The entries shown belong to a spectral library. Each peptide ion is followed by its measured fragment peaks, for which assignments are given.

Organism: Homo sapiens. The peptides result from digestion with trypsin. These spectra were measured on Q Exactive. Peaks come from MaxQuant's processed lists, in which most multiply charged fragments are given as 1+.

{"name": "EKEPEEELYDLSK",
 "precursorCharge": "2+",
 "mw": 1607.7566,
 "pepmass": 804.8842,
 "mz": [120.082, 123.989, 129.103, 130.066, 130.087, 131.119, 136.077, 139.088, 144.049, 147.114, 155.071, 159.079, 159.093, 160.043, 169.099, 171.151, 173.094, 173.130, 175.121, 176.021, 178.055, 183.114, 192.016, 193.000, 195.114, 197.130, 199.109, 199.181, 201.125, 210.027, 211.109, 214.157, 215.141, 216.099, 216.136, 222.125, 223.110, 225.099, 225.124, 227.105, 229.119, 229.958, 234.147, 235.147, 240.136, 240.171, 241.083, 242.152, 243.136, 246.101, 246.158, 249.161, 258.145, 282.121, 286.141, 290.188, 293.114, 338.138, 340.153, 347.230, 351.168, 356.148, 358.163, 364.073, 369.179, 372.172, 382.084, 387.190, 392.183, 401.195, 414.058, 429.191, 462.258, 465.212, 471.250, 482.236, 485.189, 560.279, 570.279, 576.262, 595.330, 596.229, 598.277, 625.324, 665.308, 738.406, 761.344, 787.395, 867.452, 876.363, 942.480, 957.426, 964.466, 996.496, 1013.507, 1033.536, 1125.540, 1180.595, 1222.594, 1351.634],
 "I": [85, 38, 492, 28, 91, 29, 242, 27, 28, 163, 45, 30, 71, 98, 26, 27, 30, 35, 67, 35, 937, 28, 50, 38, 79, 40, 49, 29, 52, 999, 30, 28, 54, 63, 39, 87, 28, 52, 28, 73, 80, 28, 121, 34, 327, 113, 32, 60, 73, 35, 29, 30, 134, 168, 107, 100, 35, 43, 46, 56, 68, 44, 159, 69, 122, 47, 108, 210, 31, 27, 83, 74, 80, 32, 102, 62, 107, 56, 36, 30, 27, 47, 67, 97, 28, 65, 34, 48, 30, 72, 37, 31, 27, 64, 35, 107, 33, 38, 316, 28],
 "label": ["", "", "y1-H2O", "", "y1-NH3", "", "immonium Y", "", "", "y1", "", "", "", "", "", "", "", "", "", "", "", "", "", "", "", "", "", "", "", "", "", "", "", "", "y2-H2O", "", "", "", "", "", "", "", "y2", "", "b2-H2O", "", "", "", "", "", "", "", "b2", "", "", "", "", "int(EPE-H2O)", "", "y3", "", "int(EPE)", "", "", "b3-H2O", "", "", "b3", "int(LYD)", "", "", "", "y4", "", "", "", "int(EPEE)", "", "", "", "", "", "int(PEEEL)", "y5", "", "y6", "int(PEEELY)", "", "y7", "", "", "", "", "y8", "", "", "y9", "", "y10", "y11"]}
Probability correct: 0.99

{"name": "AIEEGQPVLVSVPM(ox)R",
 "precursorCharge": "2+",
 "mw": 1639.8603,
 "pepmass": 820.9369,
 "mz": [120.082, 129.067, 129.103, 130.066, 130.087, 131.082, 136.077, 147.114, 155.071, 157.135, 158.094, 159.078, 159.093, 169.135, 173.130, 175.121, 178.055, 185.094, 185.130, 186.089, 187.109, 197.130, 200.141, 201.125, 202.084, 205.099, 210.027, 213.089, 214.156, 215.140, 216.099, 231.098, 239.152, 240.100, 240.136, 241.084, 242.115, 242.153, 243.135, 246.158, 257.125, 259.094, 270.148, 297.121, 298.106, 310.214, 314.170, 315.132, 316.114, 325.153, 333.143, 338.184, 343.163, 355.211, 368.159, 386.171, 402.184, 409.284, 419.210, 426.159, 443.219, 497.204, 500.244, 503.268, 511.235, 515.210, 518.279, 529.245, 539.284, 541.313, 554.292, 560.284, 605.312, 640.384, 659.352, 704.385, 753.469, 817.468, 852.549, 916.528, 949.592, 1007.498, 1009.526, 1013.589, 1094.531, 1115.589, 1117.638, 1134.672, 1182.552, 1198.680, 1253.603, 1263.730, 1280.613, 1300.632, 1317.651, 1381.666, 1392.750, 1517.762, 1628.792, 1646.817],
 "I": [49, 52, 215, 49, 69, 37, 56, 95, 30, 225, 24, 74, 192, 51, 54, 118, 171, 65, 194, 96, 20, 71, 23, 48, 47, 20, 126, 24, 27, 32, 29, 23, 49, 21, 49, 66, 44, 35, 33, 84, 33, 67, 36, 58, 31, 51, 132, 78, 36, 48, 32, 31, 89, 121, 21, 22, 40, 21, 116, 41, 60, 23, 27, 26, 31, 27, 26, 29, 20, 136, 20, 173, 136, 99, 113, 74, 115, 81, 26, 37, 999, 224, 21, 303, 426, 74, 32, 144, 65, 29, 70, 76, 172, 21, 97, 34, 46, 72, 24, 27],
 "label": ["", "", "", "", "", "", "", "", "", "a2", "y1-NH3", "", "", "", "", "y1", "", "", "b2", "", "", "", "", "", "", "", "", "", "", "", "", "", "", "", "", "", "", "", "", "", "", "", "", "", "", "", "b3", "", "", "", "", "", "", "y3-CH4SO", "", "", "y3-NH3", "", "y3", "", "b4", "", "b5", "", "", "", "y4", "", "", "y5-CH4SO", "", "", "y5", "y6-CH4SO", "", "y6", "y7-CH4SO", "y7", "", "y8", "y9-CH4SO", "", "", "y9", "", "", "", "y11-CH4SO", "", "y11", "", "", "", "", "", "", "y13-CH4SO", "", "", ""]}
Probability correct: 0.99

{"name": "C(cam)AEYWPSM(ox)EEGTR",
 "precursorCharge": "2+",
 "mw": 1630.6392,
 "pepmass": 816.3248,
 "mz": [120.082, 127.051, 127.088, 129.103, 130.067, 130.087, 133.044, 136.077, 141.067, 141.104, 147.114, 159.080, 159.093, 160.043, 173.130, 175.120, 178.054, 185.094, 186.089, 186.125, 187.055, 201.089, 201.125, 202.084, 204.081, 204.136, 210.027, 214.120, 215.050, 215.141, 229.501, 229.524, 232.077, 243.136, 244.167, 258.147, 290.188, 293.117, 296.199, 300.158, 308.199, 311.138, 317.221, 333.192, 345.225, 355.071, 361.120, 369.178, 385.248, 387.191, 404.252, 462.234, 482.262, 486.269, 500.277, 517.338, 524.187, 559.288, 560.289, 570.787, 573.342, 577.302, 614.354, 618.328, 626.206, 632.364, 640.425, 640.859, 641.426, 655.882, 666.279, 674.333, 688.363, 691.377, 718.308, 731.409, 747.050, 759.393, 761.350, 858.400, 860.431, 907.377, 922.399, 928.415, 973.538, 1011.579, 1044.481, 1075.515, 1108.488, 1111.554, 1167.026, 1171.569, 1195.514, 1207.542, 1307.742, 1323.629, 1325.654, 1336.576, 1368.771, 1544.469],
 "I": [101, 30, 31, 148, 29, 65, 99, 263, 68, 22, 89, 22, 141, 51, 67, 211, 243, 65, 40, 85, 43, 28, 125, 54, 223, 42, 220, 54, 26, 64, 21, 31, 285, 61, 45, 39, 64, 31, 29, 109, 262, 29, 94, 64, 41, 79, 590, 50, 23, 22, 161, 58, 58, 21, 72, 51, 45, 41, 83, 21, 22, 258, 60, 29, 23, 42, 29, 21, 40, 41, 24, 21, 38, 28, 39, 89, 31, 33, 63, 999, 41, 26, 373, 37, 724, 25, 351, 41, 56, 37, 27, 282, 24, 156, 293, 223, 24, 57, 24, 25],
 "label": ["", "", "", "", "", "", "a1", "immonium Y", "", "", "", "", "immonium W", "", "", "y1", "", "", "", "", "", "", "", "", "a2", "", "", "", "", "", "", "", "b2", "", "", "", "", "", "", "", "", "", "", "y3", "", "", "b3", "", "", "", "", "y4", "", "", "", "", "b4", "", "", "", "", "", "", "", "", "", "", "", "", "", "", "", "", "", "", "", "", "", "y7-CH4SO", "y8-CH4SO", "", "", "y8", "", "", "", "y9-CH4SO", "", "y9", "", "", "", "", "y10-CH4SO", "", "", "", "", "", ""]}
Probability correct: 0.99